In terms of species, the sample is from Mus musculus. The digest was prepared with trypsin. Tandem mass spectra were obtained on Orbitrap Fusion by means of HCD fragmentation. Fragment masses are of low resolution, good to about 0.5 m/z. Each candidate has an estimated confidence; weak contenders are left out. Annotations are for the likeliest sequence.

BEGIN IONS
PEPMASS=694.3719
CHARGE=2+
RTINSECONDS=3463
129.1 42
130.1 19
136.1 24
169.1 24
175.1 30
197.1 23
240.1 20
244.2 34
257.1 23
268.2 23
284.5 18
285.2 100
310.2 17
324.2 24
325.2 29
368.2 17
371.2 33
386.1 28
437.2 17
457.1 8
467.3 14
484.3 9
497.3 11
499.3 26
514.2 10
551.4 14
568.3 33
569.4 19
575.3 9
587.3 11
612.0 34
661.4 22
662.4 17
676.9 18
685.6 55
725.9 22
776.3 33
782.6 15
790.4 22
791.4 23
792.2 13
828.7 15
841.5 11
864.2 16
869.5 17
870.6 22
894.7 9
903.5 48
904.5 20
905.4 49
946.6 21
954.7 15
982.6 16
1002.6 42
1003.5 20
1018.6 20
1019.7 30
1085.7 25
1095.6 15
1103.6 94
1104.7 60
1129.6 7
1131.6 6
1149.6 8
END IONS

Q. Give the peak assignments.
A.
b2 285.2
y9 1103.6
y9 isotope 1104.7
precursor-H2O(2+) 685.6
y7 903.5
y8 1002.6
y1 175.1
b3 386.1
y9-H2O 1085.7
a2 257.1
y6 790.4
y5 661.4
y7 isotope 904.5
y8 isotope 1003.5
b3-H2O 368.2
b4-H2O 467.3
y4-NH3 497.3
y4 514.2

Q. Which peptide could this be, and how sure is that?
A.
  FHTVIEFPLER [99%]

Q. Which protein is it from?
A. Rho GTPase-activating protein 32 (Arhgap32, Q811P8), residues 635 to 645.

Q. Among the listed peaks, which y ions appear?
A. y1, y4, y5, y6, y7, y8 and y9.

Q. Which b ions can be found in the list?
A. b2 and b3.